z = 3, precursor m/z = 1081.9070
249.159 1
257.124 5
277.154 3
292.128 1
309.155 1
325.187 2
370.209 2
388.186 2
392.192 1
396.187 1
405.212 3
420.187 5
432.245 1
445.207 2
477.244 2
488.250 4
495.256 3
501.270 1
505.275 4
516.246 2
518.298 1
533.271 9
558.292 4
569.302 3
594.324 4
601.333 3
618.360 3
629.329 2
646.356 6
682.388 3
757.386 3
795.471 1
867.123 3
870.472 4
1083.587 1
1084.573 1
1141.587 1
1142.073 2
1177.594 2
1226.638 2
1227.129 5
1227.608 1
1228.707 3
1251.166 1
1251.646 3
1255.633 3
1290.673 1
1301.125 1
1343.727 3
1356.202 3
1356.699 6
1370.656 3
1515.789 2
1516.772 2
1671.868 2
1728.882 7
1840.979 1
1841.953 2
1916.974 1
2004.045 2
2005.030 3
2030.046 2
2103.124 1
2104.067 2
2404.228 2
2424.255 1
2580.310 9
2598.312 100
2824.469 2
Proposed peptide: GAQYLLPPNSVVYLGGVGDDKYAAILHDAVK - 99%
Modifications: none | Formula: C149H231N37O44 | Monoisotopic mass: 3242.6976 Da | Mass error: +0.5 ppm | Bond coverage: 17 of 30 | Protein: adenosine kinase (SMACR_08849, A0A8S8ZX77) | Position in protein: 181-211 | Taxon: Sordaria macrospora | Observed mass: 3242.699 Da
Matched peaks: 249.159 [internal YL-CO], 257.124 [b3+], 277.154 [internal YL], 292.128 [internal QY], 309.155 [internal PPN], 392.192 [a4+], 396.187 [internal PPNS], 405.212 [internal QYL], 420.187 [b4+], 432.245 [y4+], 495.256 [internal PPNSV], 505.275 [a5+], 516.246 [b5-NH3+], 518.298 [internal QYLL], 533.271 [b5+], 569.302 [y5+], 594.324 [internal PPNSVV], 618.360 [a6+], 629.329 [b6-NH3+], 646.356 [b6+], 682.388 [y6+], 795.471 [y7+], 1083.587 [y10-NH3+], 1228.707 [y11+], 1251.166 [y24++], 1290.673 [y25-H2O++], 1343.727 [y12+], 1356.202 [y26++], 1356.699 [y26++ isotope], 1515.789 [y14+], 1671.868 [y16+], 1728.882 [y17+], 1841.953 [y18+], 2005.030 [y19+], 2404.228 [y23+], 2580.310 [y25-H2O+]

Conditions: The biological source of the sample is Sordaria macrospora. Proteins were subjected to digestion with trypsin.